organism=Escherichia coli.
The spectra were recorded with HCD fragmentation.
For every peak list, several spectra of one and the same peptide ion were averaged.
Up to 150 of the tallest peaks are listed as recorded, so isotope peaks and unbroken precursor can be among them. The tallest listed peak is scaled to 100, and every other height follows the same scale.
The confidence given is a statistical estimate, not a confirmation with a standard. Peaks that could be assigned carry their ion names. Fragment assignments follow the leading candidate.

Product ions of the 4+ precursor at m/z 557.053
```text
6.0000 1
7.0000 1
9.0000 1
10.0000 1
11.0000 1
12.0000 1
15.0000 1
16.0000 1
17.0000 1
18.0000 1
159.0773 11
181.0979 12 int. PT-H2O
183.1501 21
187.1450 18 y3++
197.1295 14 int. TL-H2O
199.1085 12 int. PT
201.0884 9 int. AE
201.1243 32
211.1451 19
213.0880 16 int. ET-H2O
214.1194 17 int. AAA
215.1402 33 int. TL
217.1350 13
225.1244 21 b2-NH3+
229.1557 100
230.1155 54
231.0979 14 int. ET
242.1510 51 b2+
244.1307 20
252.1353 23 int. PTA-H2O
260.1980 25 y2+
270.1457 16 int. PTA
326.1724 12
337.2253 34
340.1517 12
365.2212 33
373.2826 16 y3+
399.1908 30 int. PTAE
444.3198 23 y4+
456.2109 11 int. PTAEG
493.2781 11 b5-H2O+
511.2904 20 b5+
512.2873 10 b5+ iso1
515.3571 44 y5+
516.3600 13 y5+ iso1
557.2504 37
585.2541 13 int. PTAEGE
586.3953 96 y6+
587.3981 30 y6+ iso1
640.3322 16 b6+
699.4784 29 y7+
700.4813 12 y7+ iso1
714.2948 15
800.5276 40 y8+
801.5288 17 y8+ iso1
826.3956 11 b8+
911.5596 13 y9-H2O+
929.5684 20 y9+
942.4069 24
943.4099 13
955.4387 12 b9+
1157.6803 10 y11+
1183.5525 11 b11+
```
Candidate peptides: {"IQPTAEGEELDLETLAAALLK": "high, 99%"}
Calculated monoisotopic mass: 2224.1838 Da | Protein match: ATP-dependent RNA helicase DeaD (deaD, P0A9P6) | Residues: 410-430